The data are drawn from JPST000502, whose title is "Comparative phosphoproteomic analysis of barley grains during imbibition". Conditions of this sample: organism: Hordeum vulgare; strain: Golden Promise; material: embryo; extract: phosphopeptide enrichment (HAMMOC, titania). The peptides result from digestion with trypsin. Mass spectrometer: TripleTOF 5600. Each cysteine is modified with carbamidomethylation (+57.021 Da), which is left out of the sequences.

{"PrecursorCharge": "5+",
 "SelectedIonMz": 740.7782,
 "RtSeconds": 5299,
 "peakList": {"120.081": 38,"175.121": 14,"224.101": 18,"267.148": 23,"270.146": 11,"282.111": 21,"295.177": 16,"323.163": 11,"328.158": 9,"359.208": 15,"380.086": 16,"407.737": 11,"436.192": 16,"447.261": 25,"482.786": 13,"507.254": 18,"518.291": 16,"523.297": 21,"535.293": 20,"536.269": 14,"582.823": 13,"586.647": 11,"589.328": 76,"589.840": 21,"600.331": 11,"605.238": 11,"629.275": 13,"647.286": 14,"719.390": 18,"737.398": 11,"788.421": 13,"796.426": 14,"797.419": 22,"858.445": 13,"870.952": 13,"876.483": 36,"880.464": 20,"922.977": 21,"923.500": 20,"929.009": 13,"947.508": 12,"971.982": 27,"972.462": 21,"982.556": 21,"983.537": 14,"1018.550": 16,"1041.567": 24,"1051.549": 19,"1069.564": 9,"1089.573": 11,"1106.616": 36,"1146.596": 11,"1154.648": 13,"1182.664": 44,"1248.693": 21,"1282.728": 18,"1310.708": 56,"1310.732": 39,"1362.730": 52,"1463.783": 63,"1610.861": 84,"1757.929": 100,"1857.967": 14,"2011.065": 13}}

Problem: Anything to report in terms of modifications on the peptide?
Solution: Modified: yes (phosphorylation on S16).

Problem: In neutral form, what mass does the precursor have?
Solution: Taking the proton mass 1.00728 off the m/z and then multiplying by 5 gives 3698.855 Da.

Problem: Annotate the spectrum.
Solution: 175.12 -> y1; 447.26 -> y8 2+; 518.29 -> y10 2+; 1106.62 -> y11; 589.33 -> y12 2+; 1248.69 -> y13; 1362.73 -> y14; 1463.78 -> y15; 1610.86 -> y16; 1757.93 -> y17; 586.65 -> y17 3+; 929.01 -> y18 2+; 2011.07 -> y20; 270.15 -> b3; 523.30 -> b5; 359.21 -> b7 2+; 407.74 -> b8 2+; 982.56 -> b10; 1069.56 -> b11; 535.29 -> b11 2+; 1182.66 -> b12; 1310.73 -> b13; 971.98 -> b19 2+; 876.48 -> y8-NH3; 947.51 -> y9-NH3; 1018.55 -> y10-NH3; 1089.57 -> y11-NH3; 870.95 -> y17-NH3 2+; 1146.60 -> y23-H3PO4 2+; 797.42 -> b8-NH3; 1051.55 -> b11-H2O; 582.82 -> b12-H2O 2+; 796.43 -> b16-H3PO4 2+; 922.98 -> b19-H3PO4 2+; 1282.73 -> a13; 380.09 -> internal PDS[+79.9663]; 120.08 -> imm. F

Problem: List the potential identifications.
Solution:
* APTPRPPPPASLQPDS[+79.9663]PGVFFTNAAAAAPLGSAHRR (99%)